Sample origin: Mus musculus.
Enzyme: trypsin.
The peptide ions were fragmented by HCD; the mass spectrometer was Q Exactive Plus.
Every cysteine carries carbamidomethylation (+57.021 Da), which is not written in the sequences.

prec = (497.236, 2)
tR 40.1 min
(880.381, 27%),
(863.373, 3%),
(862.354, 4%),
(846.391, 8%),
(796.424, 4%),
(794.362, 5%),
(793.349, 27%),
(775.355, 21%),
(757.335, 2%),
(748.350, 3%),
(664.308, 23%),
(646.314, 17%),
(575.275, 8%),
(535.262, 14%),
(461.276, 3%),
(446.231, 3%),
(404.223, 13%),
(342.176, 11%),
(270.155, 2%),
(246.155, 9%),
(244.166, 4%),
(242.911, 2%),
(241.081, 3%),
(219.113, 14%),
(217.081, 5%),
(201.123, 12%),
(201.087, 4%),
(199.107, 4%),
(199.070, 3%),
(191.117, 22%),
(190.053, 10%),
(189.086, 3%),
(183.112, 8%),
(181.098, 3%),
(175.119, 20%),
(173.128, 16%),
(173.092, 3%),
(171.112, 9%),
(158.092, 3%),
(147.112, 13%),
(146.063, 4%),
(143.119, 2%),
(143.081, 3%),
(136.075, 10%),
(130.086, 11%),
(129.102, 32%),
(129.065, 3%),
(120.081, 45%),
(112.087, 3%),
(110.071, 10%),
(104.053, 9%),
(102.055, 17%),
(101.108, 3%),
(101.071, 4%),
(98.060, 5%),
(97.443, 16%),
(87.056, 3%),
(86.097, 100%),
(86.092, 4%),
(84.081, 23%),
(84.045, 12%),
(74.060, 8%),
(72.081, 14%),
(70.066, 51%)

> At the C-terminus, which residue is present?
Arginine (R)

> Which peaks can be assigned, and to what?
175.12: y1 | 246.16: y2 | 446.23: y4 | 575.28: y5 | 646.31: y6 | 775.36: y7 | 846.39: y8 | 219.11: b2 | 158.09: y1-17 | 191.12: a2 | 84.05: E-18 immonium | 102.06: E immonium | 112.09: R-17 immonium | 120.08: F immonium

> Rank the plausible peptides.
FAEAEEAAR
Probability correct: 0.99